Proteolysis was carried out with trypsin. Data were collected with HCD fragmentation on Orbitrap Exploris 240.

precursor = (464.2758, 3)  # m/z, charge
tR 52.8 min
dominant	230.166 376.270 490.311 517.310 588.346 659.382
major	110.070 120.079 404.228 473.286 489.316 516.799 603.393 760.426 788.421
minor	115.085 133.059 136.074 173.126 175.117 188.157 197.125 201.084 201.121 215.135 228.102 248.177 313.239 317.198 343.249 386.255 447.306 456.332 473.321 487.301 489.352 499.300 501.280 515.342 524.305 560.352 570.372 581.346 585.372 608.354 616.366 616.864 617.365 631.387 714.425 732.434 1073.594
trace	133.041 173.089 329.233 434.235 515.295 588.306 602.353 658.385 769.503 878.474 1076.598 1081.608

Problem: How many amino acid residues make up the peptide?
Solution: 9 residues long.

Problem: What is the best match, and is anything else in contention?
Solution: [TMT6plex]-SSLAAELNK[TMT6plex]
Probability: 99%

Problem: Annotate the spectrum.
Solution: 376.270 y1 +K[TMT6plex] | 490.311 y2 +N | 603.393 y3 +L | 732.434 y4 +E | 317.198 b1 +[TMT6plex]-S | 404.228 b2 +S | 517.310 b3 +L | 588.346 b4 +A | 659.382 b5 +A | 788.421 b6 +E | 473.286 y2-17 | 714.425 y4-18 | 499.300 b3-18 | 489.316 a3 | 560.352 a4 | 631.387 a5 | 760.426 a6 | 173.089 internal-AE-28 | 173.126 internal-SL-28 | 201.084 internal-AE | 201.121 internal-SL | 230.166 cleaved tag

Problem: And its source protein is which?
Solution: Cyclin-dependent kinase 13 (Cdk13, Q69ZA1), residues 448 to 456.

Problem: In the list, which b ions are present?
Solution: b1, b2, b3, b4, b5 and b6.

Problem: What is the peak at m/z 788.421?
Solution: The peak at m/z 788.421 is b6: the first 6 residues (SSLAAE), charge 1+.